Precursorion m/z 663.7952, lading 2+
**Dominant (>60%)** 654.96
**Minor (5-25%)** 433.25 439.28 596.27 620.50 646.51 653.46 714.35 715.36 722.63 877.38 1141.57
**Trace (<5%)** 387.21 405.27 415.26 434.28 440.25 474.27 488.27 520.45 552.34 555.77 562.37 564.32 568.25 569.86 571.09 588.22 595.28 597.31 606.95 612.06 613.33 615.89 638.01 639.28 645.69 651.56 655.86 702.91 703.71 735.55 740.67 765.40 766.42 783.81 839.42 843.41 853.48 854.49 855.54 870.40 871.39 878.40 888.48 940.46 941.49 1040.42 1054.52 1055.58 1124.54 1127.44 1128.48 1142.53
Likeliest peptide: QASYYPEPEDK
Conf.: 99%
PTMs: none | Explained intensity: 55% | Neutral mass: 1325.576 Da
Assignments: 433.25 is b_4-NH3 | 434.28 is b_4-NH3+i | 439.28 is y_7²⁺ | 488.27 is y_4 | 596.27 is b_5-NH3 | 597.31 is b_5-NH3+i | 613.33 is b_5 | 654.96 is p-H2O²⁺ | 714.35 is y_6 | 715.36 is y_6+i | 877.38 is y_7 | 878.40 is y_7+i | 1127.44 is y_9 | 1128.48 is y_9+i

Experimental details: Origin (species): Magallana gigas. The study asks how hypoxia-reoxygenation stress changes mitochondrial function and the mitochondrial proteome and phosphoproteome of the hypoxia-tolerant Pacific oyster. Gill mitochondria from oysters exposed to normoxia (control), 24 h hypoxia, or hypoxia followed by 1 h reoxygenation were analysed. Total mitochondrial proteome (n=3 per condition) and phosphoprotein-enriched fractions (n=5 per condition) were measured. Conditions of this sample: material: gill mitochondria; extract: phosphoprotein-enriched mitochondrial proteins. Digestion enzyme: trypsin. Fragment tolerance: 0.5 m/z.